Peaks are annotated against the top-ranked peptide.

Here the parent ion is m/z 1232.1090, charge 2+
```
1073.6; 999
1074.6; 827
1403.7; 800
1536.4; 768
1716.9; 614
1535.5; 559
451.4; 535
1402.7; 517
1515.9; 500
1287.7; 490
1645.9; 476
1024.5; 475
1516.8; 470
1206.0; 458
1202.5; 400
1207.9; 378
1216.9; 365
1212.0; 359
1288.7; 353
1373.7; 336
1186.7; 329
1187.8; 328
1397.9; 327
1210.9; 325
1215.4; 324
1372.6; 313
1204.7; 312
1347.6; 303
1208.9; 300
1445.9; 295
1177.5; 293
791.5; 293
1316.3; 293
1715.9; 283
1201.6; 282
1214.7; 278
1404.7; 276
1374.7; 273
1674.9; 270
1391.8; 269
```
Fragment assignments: y6 at 1073.6, y6 13C at 1074.6, y1 at 451.4, y9 at 1402.7, y10 at 1515.9, y8 at 1287.7, y10 13C at 1516.8, y8 13C at 1288.7, y7 at 1186.7, a8 at 791.5, y12 at 1715.9
Likeliest peptide: TAFDEAIAELDTLNEESYK(+304.21) - good
Formula: C102[13C]7H168N22[15N]2O40
Theoretical neutral mass: 2462.2025 Da
Precursor error: +0.4 ppm
Share of listed intensity explained: 34%
Cleavages seen: 7 of 18
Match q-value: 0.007
From protein: 14-3-3 protein beta/alpha (YWHAB, P31946)
Organism: Homo sapiens

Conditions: The sample was prepared from Homo sapiens. HEK293T cells were subjected to Torin1 treatment or withdrawal of single amino acids, and newly synthesized proteins were labelled with azidohomoalanine, enriched on streptavidin and quantified by TMTpro 16plex. Sample details: strain: HEK293T; material: cultured cells; extract: AHA-labelled newly synthesized proteins, streptavidin enrichment. Protease used: trypsin. Mass spectrometer: Orbitrap Fusion Lumos. Fragmentation method: CID. The fragment scans are low resolution (about ±0.5 m/z).